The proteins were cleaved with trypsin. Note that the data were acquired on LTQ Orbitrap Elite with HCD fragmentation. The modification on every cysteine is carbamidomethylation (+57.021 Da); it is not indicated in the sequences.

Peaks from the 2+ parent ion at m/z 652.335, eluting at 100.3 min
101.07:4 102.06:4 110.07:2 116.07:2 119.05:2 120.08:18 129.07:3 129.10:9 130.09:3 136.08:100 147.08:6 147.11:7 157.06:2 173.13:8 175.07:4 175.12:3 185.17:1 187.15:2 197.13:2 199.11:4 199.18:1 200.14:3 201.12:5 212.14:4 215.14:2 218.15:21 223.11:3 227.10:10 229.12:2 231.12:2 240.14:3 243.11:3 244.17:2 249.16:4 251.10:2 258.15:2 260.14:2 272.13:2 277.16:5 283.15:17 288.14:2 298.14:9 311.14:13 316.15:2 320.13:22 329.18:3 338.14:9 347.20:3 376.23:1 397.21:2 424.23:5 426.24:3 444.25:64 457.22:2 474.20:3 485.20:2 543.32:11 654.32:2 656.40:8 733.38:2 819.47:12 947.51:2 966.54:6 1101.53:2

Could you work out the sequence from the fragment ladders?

The precursor is at m/z 652.335, its charge is 2+, and its neutral mass is 1302.655 Da.

y series read C-terminus first; origin at water plus a proton (19.018):
y1 147.11: +128.09 = K
y2 218.15: +71.04 = A
y3 347.20: +129.05 = E
y4 444.25: +97.05 = P
y5 543.32: +99.07 = V
y6 656.40: +113.08 = L/I
y7 819.47: +163.07 = Y
y8 966.54: +147.07 = F
Gap from the last y ion to MH+: 337.12 = a gap, left open

Beginning at a proton (1.007), read the b ions from the N-terminus:
b2 175.07: +174.06 = tentatively S + S
b3 338.14: +163.07 = Y
b4 485.20: +147.06 = F

That gives <174.06>YFYLVPEAK; these steps do not settle the rest. I and L are not distinguished.

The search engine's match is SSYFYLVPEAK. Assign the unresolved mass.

174.06: SS, 174.064 by calculation
The whole peptide comes to 1302.650 Da, against 1302.655 measured.

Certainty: firm, 99%
Annotated peaks:
m/z 102.06: immonium E
m/z 120.08: immonium F
m/z 129.10: y1-18
m/z 130.09: y1-17
m/z 136.08: immonium Y
m/z 147.08: a2
m/z 147.11: y1
m/z 157.06: b2-18
m/z 175.07: b2
m/z 197.13: internal VP
m/z 199.11: internal PE-28
m/z 200.14: y2-18
m/z 201.12: y2-17
m/z 218.15: y2
m/z 223.11: internal SY-28
m/z 227.10: internal PE
m/z 249.16: internal YL-28
m/z 251.10: internal SY
m/z 277.16: internal YL
m/z 283.15: internal YF-28
m/z 298.14: internal PEA
m/z 311.14: internal YF
m/z 320.13: b3-18
m/z 329.18: y3-18
m/z 338.14: b3
m/z 347.20: y3
m/z 376.23: internal YLV
m/z 397.21: internal VPEA
m/z 424.23: internal FYL
m/z 426.24: y4-18
m/z 444.25: y4
m/z 474.20: internal YFY
m/z 485.20: b4
m/z 543.32: y5
m/z 656.40: y6
m/z 819.47: y7
m/z 966.54: y8